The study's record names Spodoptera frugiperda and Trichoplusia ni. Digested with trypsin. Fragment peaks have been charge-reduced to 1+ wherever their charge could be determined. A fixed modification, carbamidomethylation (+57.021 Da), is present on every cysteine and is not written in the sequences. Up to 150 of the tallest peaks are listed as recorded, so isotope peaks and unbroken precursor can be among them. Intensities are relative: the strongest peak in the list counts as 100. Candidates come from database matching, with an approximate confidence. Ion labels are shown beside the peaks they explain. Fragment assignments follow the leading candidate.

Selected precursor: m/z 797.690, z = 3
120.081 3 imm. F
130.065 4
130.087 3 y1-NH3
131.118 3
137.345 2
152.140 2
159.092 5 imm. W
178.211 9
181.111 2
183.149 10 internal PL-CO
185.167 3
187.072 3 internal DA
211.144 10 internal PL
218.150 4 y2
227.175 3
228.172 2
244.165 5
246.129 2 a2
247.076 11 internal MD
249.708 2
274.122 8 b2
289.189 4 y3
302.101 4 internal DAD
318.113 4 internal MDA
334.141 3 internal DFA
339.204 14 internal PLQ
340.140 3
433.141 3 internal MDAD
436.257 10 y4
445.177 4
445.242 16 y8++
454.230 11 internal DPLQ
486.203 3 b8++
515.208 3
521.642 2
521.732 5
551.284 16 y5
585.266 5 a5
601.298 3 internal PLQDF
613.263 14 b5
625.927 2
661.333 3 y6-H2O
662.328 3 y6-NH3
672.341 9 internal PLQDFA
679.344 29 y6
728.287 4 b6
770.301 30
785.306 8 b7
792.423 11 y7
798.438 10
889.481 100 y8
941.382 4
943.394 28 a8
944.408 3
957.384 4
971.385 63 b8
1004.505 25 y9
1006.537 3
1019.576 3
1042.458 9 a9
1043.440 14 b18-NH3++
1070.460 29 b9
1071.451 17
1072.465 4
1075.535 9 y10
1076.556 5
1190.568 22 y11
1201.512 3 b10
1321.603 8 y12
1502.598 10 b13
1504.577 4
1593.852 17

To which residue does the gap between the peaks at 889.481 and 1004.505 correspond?
Gap: 115.024 | Match: aspartate (D) | Residue mass: 115.027

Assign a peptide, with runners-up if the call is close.
LCMAHN[+0.9840]GWVMDADPLQDFAAK [98%]

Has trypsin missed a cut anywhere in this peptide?
No site was missed.

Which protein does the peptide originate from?
Glycogen debranching enzyme (LOC113495376, A0A7E5VNL0, Trichoplusia ni), residues 513 to 533.

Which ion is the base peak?
Assignment for m/z 889.481: y8, i.e. the last 8 residues (PLQDFAAK), charge 1+.